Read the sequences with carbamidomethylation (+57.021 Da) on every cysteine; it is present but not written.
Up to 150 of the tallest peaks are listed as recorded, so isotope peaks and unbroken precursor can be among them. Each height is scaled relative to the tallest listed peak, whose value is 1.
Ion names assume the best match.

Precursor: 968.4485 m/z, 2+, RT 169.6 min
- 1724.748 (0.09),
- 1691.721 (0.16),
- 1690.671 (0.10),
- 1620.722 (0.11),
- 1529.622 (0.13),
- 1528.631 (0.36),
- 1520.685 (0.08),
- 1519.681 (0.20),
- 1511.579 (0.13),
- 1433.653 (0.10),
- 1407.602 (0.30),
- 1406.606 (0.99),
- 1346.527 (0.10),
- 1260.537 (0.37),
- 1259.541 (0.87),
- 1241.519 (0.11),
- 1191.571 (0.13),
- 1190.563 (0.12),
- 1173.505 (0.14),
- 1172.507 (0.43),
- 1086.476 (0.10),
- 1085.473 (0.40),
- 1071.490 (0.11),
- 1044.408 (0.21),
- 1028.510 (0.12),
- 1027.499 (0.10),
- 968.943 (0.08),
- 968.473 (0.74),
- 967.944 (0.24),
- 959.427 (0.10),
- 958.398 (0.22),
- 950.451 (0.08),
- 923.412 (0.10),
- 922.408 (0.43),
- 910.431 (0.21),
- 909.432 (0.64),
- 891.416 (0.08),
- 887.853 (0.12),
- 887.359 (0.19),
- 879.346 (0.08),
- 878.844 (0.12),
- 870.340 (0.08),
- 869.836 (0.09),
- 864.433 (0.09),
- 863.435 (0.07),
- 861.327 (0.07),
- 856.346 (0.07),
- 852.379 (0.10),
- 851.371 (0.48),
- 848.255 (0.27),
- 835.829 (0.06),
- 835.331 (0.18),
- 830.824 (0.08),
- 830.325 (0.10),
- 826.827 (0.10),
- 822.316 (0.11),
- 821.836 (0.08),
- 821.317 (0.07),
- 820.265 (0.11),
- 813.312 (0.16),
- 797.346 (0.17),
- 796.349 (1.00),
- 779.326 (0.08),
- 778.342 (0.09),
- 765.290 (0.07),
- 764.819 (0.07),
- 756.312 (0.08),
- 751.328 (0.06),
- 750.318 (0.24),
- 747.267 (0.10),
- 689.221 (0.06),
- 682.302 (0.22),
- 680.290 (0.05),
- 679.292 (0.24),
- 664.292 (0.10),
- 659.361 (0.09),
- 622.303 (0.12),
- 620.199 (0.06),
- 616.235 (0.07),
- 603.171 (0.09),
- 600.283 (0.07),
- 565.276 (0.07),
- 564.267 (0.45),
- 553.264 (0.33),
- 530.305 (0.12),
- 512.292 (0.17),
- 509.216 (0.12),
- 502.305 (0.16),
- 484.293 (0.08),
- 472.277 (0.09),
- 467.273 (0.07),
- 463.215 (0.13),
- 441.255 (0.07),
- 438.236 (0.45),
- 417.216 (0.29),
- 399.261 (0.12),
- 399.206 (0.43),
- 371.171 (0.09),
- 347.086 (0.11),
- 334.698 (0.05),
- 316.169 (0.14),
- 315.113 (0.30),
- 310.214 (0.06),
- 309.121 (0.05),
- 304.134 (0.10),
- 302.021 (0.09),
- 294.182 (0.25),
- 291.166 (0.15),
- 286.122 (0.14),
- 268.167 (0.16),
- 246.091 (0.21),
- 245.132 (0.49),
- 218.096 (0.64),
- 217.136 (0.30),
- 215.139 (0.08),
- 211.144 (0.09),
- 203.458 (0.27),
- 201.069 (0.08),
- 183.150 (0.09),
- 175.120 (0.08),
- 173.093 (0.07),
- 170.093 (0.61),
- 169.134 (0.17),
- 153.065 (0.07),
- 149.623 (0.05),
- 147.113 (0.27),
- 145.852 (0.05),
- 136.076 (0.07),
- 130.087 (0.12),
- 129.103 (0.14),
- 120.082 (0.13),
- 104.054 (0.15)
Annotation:
147.113 y1
291.166 y3
463.215 y5
564.267 y6
679.292 y7
750.318 y8
851.371 y9
922.408 y10
1085.473 y11
1172.507 y12
1259.541 y13
1406.606 y14
1519.681 y15
1620.722 y16
245.132 b2
316.169 b3
417.216 b4
530.305 b5
129.103 y1-H2O
130.087 y1-NH3
1241.519 y13-H2O
399.206 b4-H2O
512.292 b5-H2O
659.361 b6-H2O
217.136 a2
502.305 a5
286.122 int MAT-H2O
304.134 int MAT
104.054 immonium M
120.082 immonium F
136.076 immonium Y
680.290 y7 isotope
751.328 y8 isotope
852.379 y9 isotope
923.412 y10 isotope
1086.476 y11 isotope
1173.505 y12 isotope
1260.537 y13 isotope
1407.602 y14 isotope
1520.685 y15 isotope
Sequence: LMATLFSSYATADTGDSGK
Match confidence: fairly high
Modified residues: none; Calculated mass: 1934.8932 Da; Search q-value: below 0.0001; From protein: Myosin-6 (MYH6, P13533); Location: 617-635; Order not shown by the fragments: L1-M2, G15-D16, S17-G18

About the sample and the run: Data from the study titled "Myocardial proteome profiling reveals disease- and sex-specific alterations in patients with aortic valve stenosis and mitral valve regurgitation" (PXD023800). The sample is from Homo sapiens. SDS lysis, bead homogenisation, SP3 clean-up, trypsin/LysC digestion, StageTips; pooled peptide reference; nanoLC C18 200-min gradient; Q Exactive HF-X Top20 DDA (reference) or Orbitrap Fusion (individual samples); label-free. The sample: run type: pooled QC; method: Q Exactive HF-X, label-free data-dependent acquisition, unfractionated. The protease here was trypsin. The technique used to fragment the peptides was HCD.